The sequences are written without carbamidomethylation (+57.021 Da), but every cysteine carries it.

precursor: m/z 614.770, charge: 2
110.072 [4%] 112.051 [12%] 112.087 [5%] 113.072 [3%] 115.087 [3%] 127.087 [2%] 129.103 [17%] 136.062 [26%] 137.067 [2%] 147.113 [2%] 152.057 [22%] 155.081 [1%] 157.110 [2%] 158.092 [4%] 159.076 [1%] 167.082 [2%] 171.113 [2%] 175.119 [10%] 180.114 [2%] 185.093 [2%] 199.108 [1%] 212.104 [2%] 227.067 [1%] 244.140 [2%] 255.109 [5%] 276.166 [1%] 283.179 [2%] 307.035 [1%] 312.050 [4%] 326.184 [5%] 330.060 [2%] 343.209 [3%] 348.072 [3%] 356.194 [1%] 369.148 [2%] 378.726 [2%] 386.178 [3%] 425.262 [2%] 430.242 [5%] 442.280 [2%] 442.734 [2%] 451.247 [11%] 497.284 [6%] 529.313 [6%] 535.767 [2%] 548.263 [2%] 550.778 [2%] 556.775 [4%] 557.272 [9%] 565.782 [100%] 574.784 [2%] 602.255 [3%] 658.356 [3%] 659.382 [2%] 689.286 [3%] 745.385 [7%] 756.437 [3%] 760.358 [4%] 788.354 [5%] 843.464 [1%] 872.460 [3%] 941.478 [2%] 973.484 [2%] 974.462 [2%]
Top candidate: GGDRSESVVS[Phospho]R (confident, 99%)
Mods: phosphorylation on S10
Cleavages seen: 5 of 10
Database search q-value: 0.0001
Protein: alpha-1,3-glucan synthase (NCU08132, Q7S4J9)
Neutral mass: 1227.525 Da
Labelled peaks: 175.119 y1, 386.178 b4, 602.255 b6, 689.286 b7, 788.354 b8, 157.110 y1-H2O, 158.092 y1-NH3, 244.140 y2-H3PO4, 343.209 y3-H3PO4, 442.280 y4-H3PO4, 529.313 y5-H3PO4, 658.356 y6-H3PO4, 745.385 y7-H3PO4, 451.247 y8-H3PO4++, 369.148 b4-NH3, 760.358 a8, 565.782 prec-H3PO4++, 112.087 imm. R-NH3

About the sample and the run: The sample was sourced from Neurospora crassa. Sample details: strain: FGSC 2489; genotype: wild type; medium: Vogel's salts, pre-grown on 2% sucrose; treatment: D-xylose; dose: 2 mM; time: 2 minute; extract: IMAC phosphopeptide enrichment. The digestion used trypsin. Analysis was carried out on Q Exactive.